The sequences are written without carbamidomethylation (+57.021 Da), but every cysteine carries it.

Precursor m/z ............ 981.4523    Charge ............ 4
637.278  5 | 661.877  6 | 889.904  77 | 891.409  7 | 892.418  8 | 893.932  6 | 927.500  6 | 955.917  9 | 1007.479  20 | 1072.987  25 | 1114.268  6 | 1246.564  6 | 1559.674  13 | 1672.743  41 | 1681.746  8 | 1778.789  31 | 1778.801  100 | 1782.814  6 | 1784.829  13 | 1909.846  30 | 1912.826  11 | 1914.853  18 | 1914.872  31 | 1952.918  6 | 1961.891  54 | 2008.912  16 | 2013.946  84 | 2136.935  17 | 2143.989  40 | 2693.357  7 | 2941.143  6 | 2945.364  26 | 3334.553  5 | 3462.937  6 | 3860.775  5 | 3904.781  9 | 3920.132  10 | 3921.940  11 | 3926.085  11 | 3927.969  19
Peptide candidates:
  VSGYFNEHLHMDEILEVMPPMGGFNTSYHPTNMK - 60%
  other - 40%
Identified fragments: {"637.278": "y17 3+", "889.904": "y16 2+", "1007.479": "b17 2+", "1072.987": "b18 2+", "1559.674": "b13", "1672.743": "b14", "1681.746": "y15", "1778.801": "y16", "1909.846": "y17", "1914.872": "b16", "1961.891": "parent 2+", "2008.912": "y18", "2013.946": "b17"}

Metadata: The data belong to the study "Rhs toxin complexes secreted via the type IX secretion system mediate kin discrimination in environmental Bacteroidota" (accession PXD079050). Source organism: Chryseobacterium nematophagum. Sample details: material: culture supernatant (secreted proteins); time: overnight culture; extract: TCA precipitation. The protease used was trypsin. The mass spectrometer used for acquisition was timsTOF HT.